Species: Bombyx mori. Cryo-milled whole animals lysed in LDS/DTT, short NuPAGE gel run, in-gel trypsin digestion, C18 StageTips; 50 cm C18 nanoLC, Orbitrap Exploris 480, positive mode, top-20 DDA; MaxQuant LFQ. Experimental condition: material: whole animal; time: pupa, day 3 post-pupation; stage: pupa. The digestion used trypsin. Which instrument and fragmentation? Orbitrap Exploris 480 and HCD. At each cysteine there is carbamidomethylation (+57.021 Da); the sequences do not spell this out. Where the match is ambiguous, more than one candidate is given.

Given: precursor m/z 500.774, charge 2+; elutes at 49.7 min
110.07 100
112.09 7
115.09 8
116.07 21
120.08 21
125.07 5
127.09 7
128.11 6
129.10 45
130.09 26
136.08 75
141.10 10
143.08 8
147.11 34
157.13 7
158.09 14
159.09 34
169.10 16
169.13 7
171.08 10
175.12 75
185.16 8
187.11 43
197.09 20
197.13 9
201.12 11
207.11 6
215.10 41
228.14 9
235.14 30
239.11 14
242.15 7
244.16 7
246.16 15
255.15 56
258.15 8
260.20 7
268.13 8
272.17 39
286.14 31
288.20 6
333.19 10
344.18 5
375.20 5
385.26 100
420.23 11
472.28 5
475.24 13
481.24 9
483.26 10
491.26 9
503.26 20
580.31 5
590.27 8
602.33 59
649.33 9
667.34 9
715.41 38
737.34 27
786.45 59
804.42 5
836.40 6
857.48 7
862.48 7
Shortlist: {"[Acetyl]-TAAIVQEAR": "moderate"}
Measured neutral mass: 999.533 Da
Identified fragments: y1+ (175.12) | y2+ (246.16) | y3+ (375.20) | y4+ (503.26) | y5+ (602.33) | y6+ (715.41) | y7+ (786.45) | y8+ (857.48) | b2+ (215.10) | b3+ (286.14) | y1-NH3+ (158.09) | b2-H2O+ (197.09) | b3-H2O+ (268.13) | a1+ (116.07) | a2+ (187.11) | a3+ (258.15) | immonium R-NH3 (112.09)